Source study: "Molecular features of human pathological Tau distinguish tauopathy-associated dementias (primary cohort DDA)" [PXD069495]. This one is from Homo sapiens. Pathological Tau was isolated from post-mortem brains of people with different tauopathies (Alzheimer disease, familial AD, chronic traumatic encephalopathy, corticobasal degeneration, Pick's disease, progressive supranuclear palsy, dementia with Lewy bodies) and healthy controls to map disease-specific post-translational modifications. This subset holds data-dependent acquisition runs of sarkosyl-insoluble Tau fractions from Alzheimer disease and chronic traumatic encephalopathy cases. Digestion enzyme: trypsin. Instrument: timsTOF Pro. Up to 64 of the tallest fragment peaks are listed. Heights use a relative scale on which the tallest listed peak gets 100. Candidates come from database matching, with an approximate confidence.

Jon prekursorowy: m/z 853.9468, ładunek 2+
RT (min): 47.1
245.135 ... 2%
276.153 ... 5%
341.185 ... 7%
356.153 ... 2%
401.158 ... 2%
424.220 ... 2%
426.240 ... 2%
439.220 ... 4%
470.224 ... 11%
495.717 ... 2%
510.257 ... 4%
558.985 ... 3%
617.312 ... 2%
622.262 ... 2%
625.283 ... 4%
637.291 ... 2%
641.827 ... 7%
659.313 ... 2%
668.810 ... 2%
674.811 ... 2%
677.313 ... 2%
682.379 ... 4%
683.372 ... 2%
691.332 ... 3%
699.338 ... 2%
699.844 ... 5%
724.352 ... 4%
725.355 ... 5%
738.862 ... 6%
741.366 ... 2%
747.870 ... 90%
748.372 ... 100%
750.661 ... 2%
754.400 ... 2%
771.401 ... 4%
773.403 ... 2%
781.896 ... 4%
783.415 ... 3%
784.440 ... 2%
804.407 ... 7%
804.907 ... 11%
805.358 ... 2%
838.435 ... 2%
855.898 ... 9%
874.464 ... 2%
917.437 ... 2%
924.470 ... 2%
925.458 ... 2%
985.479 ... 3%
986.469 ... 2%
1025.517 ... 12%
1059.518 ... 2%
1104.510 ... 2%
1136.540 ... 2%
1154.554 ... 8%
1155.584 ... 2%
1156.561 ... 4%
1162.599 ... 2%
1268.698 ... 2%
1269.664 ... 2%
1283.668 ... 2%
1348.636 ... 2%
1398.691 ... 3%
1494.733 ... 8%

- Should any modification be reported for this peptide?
  No, none.

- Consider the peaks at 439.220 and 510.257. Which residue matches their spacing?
  The distance between the peaks is 71.037, which fits the residue mass of alanine (A), 71.037.

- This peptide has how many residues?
  The peptide is 15 residues long.

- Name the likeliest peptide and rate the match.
  VLPDKETSLVDAYEK
Match probability: 0.99

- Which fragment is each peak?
  276.153 → y2 +EK
439.220 → y3 +Y
510.257 → y4 +A
625.283 → y5 +D
724.352 → y6 +V
924.470 → y8 +SL
1025.517 → y9 +T
1154.554 → y10 +E
641.827 → y11^2+ +K
699.338 → y12^2+ +D
1494.733 → y13 +P
747.870 → y13^2+
804.407 → y14^2+ +L
682.379 → b6
783.415 → b7 +T
1136.540 → y10-H2O
738.862 → y13-H2O^2+
470.224 → int(PDKE)
748.372 → y13^2+ isotope
804.907 → y14^2+ isotope

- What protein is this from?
  Dihydropyrimidinase-related protein 5 (DPYSL5, Q9BPU6), residues 101 to 115.